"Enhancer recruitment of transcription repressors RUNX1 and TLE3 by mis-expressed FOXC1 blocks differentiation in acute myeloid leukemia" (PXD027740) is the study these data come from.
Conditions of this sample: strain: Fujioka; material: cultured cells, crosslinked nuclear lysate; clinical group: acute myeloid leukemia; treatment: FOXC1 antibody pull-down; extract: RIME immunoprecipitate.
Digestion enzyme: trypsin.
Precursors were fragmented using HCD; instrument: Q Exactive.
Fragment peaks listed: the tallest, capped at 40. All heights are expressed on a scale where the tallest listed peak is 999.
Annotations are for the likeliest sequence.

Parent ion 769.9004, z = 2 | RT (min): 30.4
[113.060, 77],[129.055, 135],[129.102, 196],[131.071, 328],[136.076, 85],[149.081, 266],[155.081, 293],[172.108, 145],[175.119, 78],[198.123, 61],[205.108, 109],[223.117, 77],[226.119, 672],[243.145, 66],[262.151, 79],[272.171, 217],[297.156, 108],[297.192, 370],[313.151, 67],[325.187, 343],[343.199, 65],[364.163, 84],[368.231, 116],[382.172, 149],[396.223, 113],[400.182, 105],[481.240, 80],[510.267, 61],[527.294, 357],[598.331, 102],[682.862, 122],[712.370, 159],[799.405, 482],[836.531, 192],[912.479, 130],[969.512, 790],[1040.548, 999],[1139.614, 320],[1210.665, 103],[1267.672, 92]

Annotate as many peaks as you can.
y1 +R = 175.119, y2 +P = 272.171, y5 +PGT = 527.294, y6 +A = 598.331, y7 +N = 712.370, y8 +S = 799.405, y10 +GL = 969.512, y11 +A = 1040.548, y12 +V = 1139.614, y14 +GA = 1267.672, y15^2 +P = 682.862, b5 = 400.182, y5-NH3 = 510.267, b5-H2O = 382.172, b6-H2O = 481.240, PG internal = 155.081, PGA internal = 226.119, SPGA internal = 313.151, PGAV internal = 325.187, PGAVA internal = 396.223

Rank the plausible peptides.
SSPGAVAGLSNAPGTPR, confident